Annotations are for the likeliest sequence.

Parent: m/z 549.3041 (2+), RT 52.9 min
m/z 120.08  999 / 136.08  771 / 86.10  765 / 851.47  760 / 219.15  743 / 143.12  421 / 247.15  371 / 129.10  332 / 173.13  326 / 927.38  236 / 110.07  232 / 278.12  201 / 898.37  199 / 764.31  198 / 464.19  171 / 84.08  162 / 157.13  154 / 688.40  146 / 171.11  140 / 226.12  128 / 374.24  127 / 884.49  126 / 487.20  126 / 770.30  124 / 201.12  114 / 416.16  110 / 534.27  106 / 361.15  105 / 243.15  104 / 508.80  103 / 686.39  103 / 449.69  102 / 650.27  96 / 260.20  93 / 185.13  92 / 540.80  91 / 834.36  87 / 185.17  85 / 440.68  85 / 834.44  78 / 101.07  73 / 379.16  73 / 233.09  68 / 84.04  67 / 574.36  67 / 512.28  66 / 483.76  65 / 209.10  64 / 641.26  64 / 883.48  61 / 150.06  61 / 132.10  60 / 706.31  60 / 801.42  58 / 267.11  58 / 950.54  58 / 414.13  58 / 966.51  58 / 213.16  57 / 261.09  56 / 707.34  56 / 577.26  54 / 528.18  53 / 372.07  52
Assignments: 120.08 (immonium F), 136.08 (immonium Y), 86.10 (immonium L/I), 851.47 (y(7)), 219.15 (a(2)), 247.15 (b(2)), 173.13 (int TV-CO), 278.12 (int YN), 84.08 (immonium K-NH3), 688.40 (y(6)), 374.24 (y(3)), 201.12 (int TV), 361.15 (int YNT-H2O), 243.15 (int NK), 260.20 (y(2)), 540.80 (precursor-NH3^2), 834.44 (y(7)-NH3), 379.16 (int YNT), 574.36 (y(5)), 483.76 (b(8)^2), 132.10 (y(1)), 950.54 (y(8)), 966.51 (b(8)), 707.34 (b(6)-NH3)
First choice: FVYNTVNKI
P(correct): 0.99
Mods: none
Chemical formula: C52H80N12O14
Theoretical neutral mass: 1096.5917 Da
Cleavages seen: 7 of 8
Residues the ladder does not order: T5-V6
Another precursor seems to contribute: GLYNYAHEM (2+, m/z 549.24): 150.06 (y(1)), 171.11 (b(2)), 416.16 (y(3)), 487.20 (y(4)), 650.27 (y(5)), 764.31 (y(6)), 927.38 (y(7))

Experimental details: The sample was prepared from Homo sapiens. Experimental condition: run type: fraction series; strain: SK-N-MC expressing HLA-A*02:01; material: cells; health: Ewing sarcoma; treatment: interferon gamma; dose: 100 IU/mL; time: 24 h; extract: HLA class I peptides (bb7.2 immunoprecipitation); fraction: 8. Measurement was carried out with no protease digestion. MS instrument: Orbitrap Fusion | fragmentation: HCD.